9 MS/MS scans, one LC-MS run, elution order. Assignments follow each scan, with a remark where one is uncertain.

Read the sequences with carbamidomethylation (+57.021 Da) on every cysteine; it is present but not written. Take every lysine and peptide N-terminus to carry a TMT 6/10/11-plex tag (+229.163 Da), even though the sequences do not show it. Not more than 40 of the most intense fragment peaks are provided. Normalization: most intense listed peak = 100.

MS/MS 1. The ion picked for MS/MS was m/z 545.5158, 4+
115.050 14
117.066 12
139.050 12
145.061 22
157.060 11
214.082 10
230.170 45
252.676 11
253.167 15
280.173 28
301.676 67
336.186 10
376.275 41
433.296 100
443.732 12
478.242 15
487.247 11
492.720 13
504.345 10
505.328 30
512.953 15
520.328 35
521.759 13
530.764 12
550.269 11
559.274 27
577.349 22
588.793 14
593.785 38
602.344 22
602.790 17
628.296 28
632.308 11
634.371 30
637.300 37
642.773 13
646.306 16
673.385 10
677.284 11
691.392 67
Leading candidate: RTN[Deamidated]S[Phospho]TGGSSGSSVGGGSGK, probability 90%
Mods: deamidation on N3 and phosphorylation on S4
Assignments: int(GG) (115.05) | int(GS-28) (117.07) | int(GS) (145.06) | whole tag (230.17) | y4-18(2+) (280.17) | b3(2+) (301.68) | b4-98(2+) (336.19) | y1 (376.28) | y2 (433.30) | b7-98(2+) (443.73) | b8-98(2+) (487.25) | b7(2+) (492.72) | y3 (520.33) | b9-98(2+) (530.76) | b10-98(2+) (559.27) | y4 (577.35) | b3 (602.34) | b11-98(2+) (602.79) | y5 (634.37) | b11-18(2+) (642.77) | b12-98(2+) (646.31) | y6-18 (673.39) | y6 (691.39)

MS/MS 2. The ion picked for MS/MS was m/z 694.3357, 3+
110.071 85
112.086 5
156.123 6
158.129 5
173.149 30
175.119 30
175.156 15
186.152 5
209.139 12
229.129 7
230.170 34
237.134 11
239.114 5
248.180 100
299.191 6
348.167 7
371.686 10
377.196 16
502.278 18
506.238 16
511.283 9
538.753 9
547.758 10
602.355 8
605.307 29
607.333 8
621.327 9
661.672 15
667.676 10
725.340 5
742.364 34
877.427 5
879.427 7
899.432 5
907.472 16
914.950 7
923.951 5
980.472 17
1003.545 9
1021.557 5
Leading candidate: ARS[Phospho]TSATDTHHVEMAR with an M+2 precursor, probability 30% / ARSTS[Phospho]ATDTHHVEMAR with an M+2 precursor, probability 30% / ARST[Phospho]SATDTHHVEMAR with an M+2 precursor, probability 15% / ARSTSAT[Phospho]DTHHVEMAR with an M+2 precursor, probability 15%
Too few site-determining ions to place the modification firmly.
Assignments for the leading candidate: immonium H (110.07) | immonium R-17 (112.09) | y1 (175.12) | y2-17 (229.13) | whole tag (230.17) | y6(2+) (371.69) | y3 (377.20) | y4 (506.24) | y5 (605.31) | y6-17 (725.34) | y6 (742.36) | y7 (879.43) | y8 (980.47)

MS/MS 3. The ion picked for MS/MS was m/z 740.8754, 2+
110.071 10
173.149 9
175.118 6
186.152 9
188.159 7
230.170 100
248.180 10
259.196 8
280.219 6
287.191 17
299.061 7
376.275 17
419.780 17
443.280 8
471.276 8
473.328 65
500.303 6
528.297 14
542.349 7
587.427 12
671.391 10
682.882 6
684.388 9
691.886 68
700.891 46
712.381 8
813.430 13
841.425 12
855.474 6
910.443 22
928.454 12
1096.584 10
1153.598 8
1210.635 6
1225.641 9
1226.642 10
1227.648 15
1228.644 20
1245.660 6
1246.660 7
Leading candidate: GPSGPSES[Phospho]PK, probability 99%
Mods: phosphorylation on S8
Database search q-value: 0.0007
Assignments: whole tag (230.17) | a1 (259.20) | b1 (287.19) | y1 (376.28) | a3 (443.28) | b3 (471.28) | y2 (473.33) | a4 (500.30) | b4 (528.30) | y3-98 (542.35) | y4-98 (671.39) | a6 (684.39) | precursor-98(2+) (691.89) | b6 (712.38) | a7 (813.43) | b7 (841.43) | y6-98 (855.47) | b8-98 (910.44) | y9-98 (1096.58)

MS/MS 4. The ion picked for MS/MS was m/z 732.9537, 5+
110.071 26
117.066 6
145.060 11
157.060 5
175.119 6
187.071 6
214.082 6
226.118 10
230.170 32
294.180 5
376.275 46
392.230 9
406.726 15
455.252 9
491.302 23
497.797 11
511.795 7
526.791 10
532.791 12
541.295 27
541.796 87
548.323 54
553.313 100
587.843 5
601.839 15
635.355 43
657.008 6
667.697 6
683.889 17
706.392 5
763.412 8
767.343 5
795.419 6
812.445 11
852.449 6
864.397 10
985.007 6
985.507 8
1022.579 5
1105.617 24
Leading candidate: ERPAEPLT[Phospho]PPPSYGHQPQTGSGESSGASGDK with an M+1 precursor, probability 90%
Mods: phosphorylation on T8
Assignments: immonium H (110.07) | int(GS-28) (117.07) | int(GS) (145.06) | int(GE) (187.07) | int(QP) (226.12) | whole tag (230.17) | y1 (376.28) | b5(2+) (406.73) | b6(2+) (455.25) | y2 (491.30) | b7(2+) (511.80) | y3 (548.32) | b8-98(2+) (553.31) | b9-98(2+) (601.84) | y4 (635.36) | y5 (706.39) | y6 (763.41) | b5-17 (795.42) | b5 (812.45) | b14-98(2+) (852.45) | b16-98(2+) (985.01) | b16-98(2+) isotope (985.51) | b7 (1022.58) | b8-98 (1105.62)

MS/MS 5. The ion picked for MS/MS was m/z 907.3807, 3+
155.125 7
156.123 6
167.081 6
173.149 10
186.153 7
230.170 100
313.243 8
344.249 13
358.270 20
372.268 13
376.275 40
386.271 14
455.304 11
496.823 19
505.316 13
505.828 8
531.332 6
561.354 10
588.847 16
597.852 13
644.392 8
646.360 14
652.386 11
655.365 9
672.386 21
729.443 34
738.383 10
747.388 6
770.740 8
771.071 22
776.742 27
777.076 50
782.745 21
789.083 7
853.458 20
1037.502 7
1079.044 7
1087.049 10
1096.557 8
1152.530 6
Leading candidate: RKPS[Phospho]T[Phospho]S[Phospho]DDS[Phospho]DSNFEK, probability 90%
Mods: phosphorylation on S4, phosphorylation on T5, phosphorylation on S6 and phosphorylation on S9
Assignments: whole tag (230.17) | b2(2+) (372.27) | y1 (376.28) | b1 (386.27) | b4-98(2+) (455.30) | y2 (505.32) | y3 (652.39) | y5 (853.46) | y7-98 (1037.50) | y8-98 (1152.53)

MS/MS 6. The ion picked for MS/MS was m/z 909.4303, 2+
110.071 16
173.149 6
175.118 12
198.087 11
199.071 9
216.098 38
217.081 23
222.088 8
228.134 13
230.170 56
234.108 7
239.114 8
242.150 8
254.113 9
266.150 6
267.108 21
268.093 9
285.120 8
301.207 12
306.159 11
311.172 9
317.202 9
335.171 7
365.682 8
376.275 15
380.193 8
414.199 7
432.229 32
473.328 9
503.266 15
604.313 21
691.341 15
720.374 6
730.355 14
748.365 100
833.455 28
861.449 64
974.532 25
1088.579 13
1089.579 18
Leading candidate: SDATSGILNS[Phospho]TNIQS with an M+1 precursor, probability 50% / SDATSGILNST[Phospho]NIQS with an M+1 precursor, probability 45%
Too few site-determining ions to place the modification firmly.
Assignments for the leading candidate: y2-18 (216.10) | y2-17 (217.08) | int(LN) (228.13) | whole tag (230.17) | y2 (234.11) | int(IQ) (242.15) | b1 (317.20) | b2 (432.23) | b3 (503.27) | b4 (604.31) | b5 (691.34) | a6 (720.37) | b6-18 (730.36) | b6 (748.37) | a7 (833.46) | b7 (861.45) | b8 (974.53) | b9 (1088.58) | b9 isotope (1089.58)

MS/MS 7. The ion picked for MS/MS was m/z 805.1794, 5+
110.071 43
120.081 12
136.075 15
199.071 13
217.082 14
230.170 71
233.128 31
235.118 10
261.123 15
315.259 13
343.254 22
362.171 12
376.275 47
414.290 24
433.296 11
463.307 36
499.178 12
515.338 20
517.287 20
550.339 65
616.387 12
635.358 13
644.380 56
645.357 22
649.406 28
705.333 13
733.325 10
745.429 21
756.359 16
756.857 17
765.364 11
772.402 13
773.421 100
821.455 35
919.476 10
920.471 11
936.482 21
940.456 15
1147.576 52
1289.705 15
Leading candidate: LATEEPPPRS[Phospho]PPESESEPYTFSHPNN[Deamidated]GDVSSK, probability 90%
Mods: phosphorylation on S10 and deamidation on N26
Assignments: immonium H (110.07) | immonium F (120.08) | immonium Y (136.08) | int(ES-18) (199.07) | int(ES) (217.08) | whole tag (230.17) | int(PY-28) (233.13) | int(HP) (235.12) | int(PY) (261.12) | a1 (315.26) | b1 (343.25) | int(PYT) (362.17) | y1 (376.28) | b2 (414.29) | y2 (463.31) | int(PNN[Deamidated]GD) (499.18) | b3 (515.34) | y3 (550.34) | a4 (616.39) | b4 (644.38) | b10-98(2+) (645.36) | y4 (649.41) | int(PYTFSH) (733.33) | a5 (745.43) | b5 (773.42) | y6 (821.46) | y7 (936.48) | y15(2+) (940.46) | y9 (1147.58) | b10-98 (1289.71)

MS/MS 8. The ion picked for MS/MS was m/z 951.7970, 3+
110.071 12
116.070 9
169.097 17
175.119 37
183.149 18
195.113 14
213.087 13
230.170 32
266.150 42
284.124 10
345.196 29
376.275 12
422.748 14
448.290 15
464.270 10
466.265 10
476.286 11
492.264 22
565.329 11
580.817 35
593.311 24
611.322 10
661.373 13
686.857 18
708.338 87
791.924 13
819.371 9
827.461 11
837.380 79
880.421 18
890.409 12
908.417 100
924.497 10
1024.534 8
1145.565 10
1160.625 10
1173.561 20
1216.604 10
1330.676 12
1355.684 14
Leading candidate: DFTN[Deamidated]EAPPAPLPDAS[Phospho]ASPLSPHRR, probability 90%
Mods: deamidation on N4 and phosphorylation on S15
Assignments: immonium H (110.07) | int(AP) (169.10) | y1 (175.12) | int(PP) (195.11) | int(PD) (213.09) | whole tag (230.17) | int(APP) (266.15) | int(PDA) (284.12) | b1 (345.20) | y7-18(2+) (422.75) | a2 (464.27) | y8-18(2+) (466.27) | int(PPAPL) (476.29) | b2 (492.26) | y4 (565.33) | y11-98(2+) (580.82) | b3 (593.31) | y13-98(2+) (686.86) | b4 (708.34) | y15-98(2+) (791.92) | b5-18 (819.37) | b5 (837.38) | a6 (880.42) | b6-18 (890.41) | b6 (908.42) | y18-98(2+) (924.50) | y20-98(2+) (1024.53) | a9 (1145.57) | y11-98 (1160.63) | b9 (1173.56)

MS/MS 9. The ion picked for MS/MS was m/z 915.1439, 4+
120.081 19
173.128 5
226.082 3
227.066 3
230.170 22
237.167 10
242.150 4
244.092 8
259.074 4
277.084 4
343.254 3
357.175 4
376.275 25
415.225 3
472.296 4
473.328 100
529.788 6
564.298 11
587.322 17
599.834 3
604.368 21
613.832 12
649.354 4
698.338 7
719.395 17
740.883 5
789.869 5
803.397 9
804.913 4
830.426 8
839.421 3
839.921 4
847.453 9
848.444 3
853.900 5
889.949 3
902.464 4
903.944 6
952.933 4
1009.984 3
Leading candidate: LEDSEVRS[Phospho]VAS[Phospho]NQSEM[Oxidation]EFS[Phospho]SLQDMPK, probability 40% / LEDSEVRS[Phospho]VAS[Phospho]NQS[Phospho]EM[Oxidation]EFSSLQDMPK, probability 30% / LEDSEVRS[Phospho]VAS[Phospho]NQSEM[Oxidation]EFSS[Phospho]LQDMPK, probability 30%
Too few site-determining ions to place the modification firmly.
Assignments for the leading candidate: immonium F (120.08) | whole tag (230.17) | y2(2+) (237.17) | int(LQ) (242.15) | int(QD) (244.09) | int(EM[Oxidation]-18) (259.07) | int(EM[Oxidation]) (277.08) | b1 (343.25) | int(LQD) (357.18) | y1 (376.28) | y5-18(2+) (415.23) | b2 (472.30) | y2 (473.33) | b7(2+) (529.79) | b8-98(2+) (564.30) | b3 (587.32) | y3 (604.37) | b9-98(2+) (613.83) | b10-98(2+) (649.35) | b10(2+) (698.34) | y4 (719.40) | b12-98(2+) (789.87) | b5 (803.40) | y5-17 (830.43) | y5 (847.45) | b13-98(2+) (853.90) | b6 (902.46)

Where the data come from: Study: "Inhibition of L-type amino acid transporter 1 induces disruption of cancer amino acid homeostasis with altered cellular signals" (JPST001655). The sample derives from Homo sapiens. Phosphoproteomics of three human biliary tract cancer cell lines treated briefly with the LAT1 inhibitor JPH203 versus untreated controls. Cells were treated for 15 or 30 minutes to find immediate phosphorylation signaling changes. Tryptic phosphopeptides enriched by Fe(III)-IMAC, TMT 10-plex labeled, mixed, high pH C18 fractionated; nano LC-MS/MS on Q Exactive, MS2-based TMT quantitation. Conditions of this sample: material: biliary tract cancer cells; strain: KKU-100; time: 15 min; extract: Fe(III)-IMAC phosphopeptide enrichment. Digestion of the proteins employed trypsin. The experiment used Q Exactive as its mass spectrometer.